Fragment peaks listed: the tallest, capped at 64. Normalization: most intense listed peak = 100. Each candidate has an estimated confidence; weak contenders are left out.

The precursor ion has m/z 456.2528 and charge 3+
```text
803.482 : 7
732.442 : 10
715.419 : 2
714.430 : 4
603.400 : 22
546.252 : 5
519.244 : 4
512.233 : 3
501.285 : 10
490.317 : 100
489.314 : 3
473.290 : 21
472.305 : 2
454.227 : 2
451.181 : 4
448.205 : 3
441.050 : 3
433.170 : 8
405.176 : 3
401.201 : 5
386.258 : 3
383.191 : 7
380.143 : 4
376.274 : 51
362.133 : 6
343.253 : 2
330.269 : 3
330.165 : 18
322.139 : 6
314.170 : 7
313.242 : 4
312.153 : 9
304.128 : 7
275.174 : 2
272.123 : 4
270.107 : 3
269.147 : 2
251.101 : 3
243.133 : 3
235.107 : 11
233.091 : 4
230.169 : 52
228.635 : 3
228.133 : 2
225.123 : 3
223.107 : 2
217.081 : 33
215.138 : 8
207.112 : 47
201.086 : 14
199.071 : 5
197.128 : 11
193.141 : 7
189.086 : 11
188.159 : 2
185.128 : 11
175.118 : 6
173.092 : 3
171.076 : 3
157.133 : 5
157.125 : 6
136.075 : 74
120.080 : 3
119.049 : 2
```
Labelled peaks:
376.27 y1
490.32 y2
603.40 y3
732.44 y4
803.48 y5
235.11 b2
322.14 b3
451.18 b4
472.31 y2-H2O
473.29 y2-NH3
714.43 y4-H2O
715.42 y4-NH3
304.13 b3-H2O
433.17 b4-H2O
546.25 b5-H2O
207.11 a2
157.13 internal-LA-CO
173.09 internal-AE-CO
185.13 internal-LA
189.09 internal-SE-CO
199.07 internal-SE-H2O
201.09 internal-AE
215.14 internal-EL-CO
217.08 internal-SE
223.11 internal-YS-CO
225.12 internal-EL-H2O
228.13 internal-IN
233.09 internal-YS-H2O
243.13 internal-EL
251.10 internal-YS
312.15 internal-SEL-H2O
314.17 internal-ELA
330.17 internal-SEL
362.13 internal-YSE-H2O
380.14 internal-YSE
401.20 internal-SELA
136.08 imm(Y)
230.17 tag ion
Peptide candidates:
#1 AYSELAEINK(tmt), 0.99
PTMs: a TMT 6/10/11-plex tag on K10; Monoisotopic mass: 1365.7343 Da; Explained intensity: 85%; Organism: Chlamydomonas reinhardtii; Neutral mass: 1365.737 Da; Order taken from the database: A1-Y2

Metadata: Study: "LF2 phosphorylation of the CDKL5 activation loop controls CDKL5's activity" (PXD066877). Sample source (organism): Chlamydomonas reinhardtii. The sample: method: TMT 6-plex, Q Exactive Plus. Protease: trypsin. Fragmentation was carried out by HCD.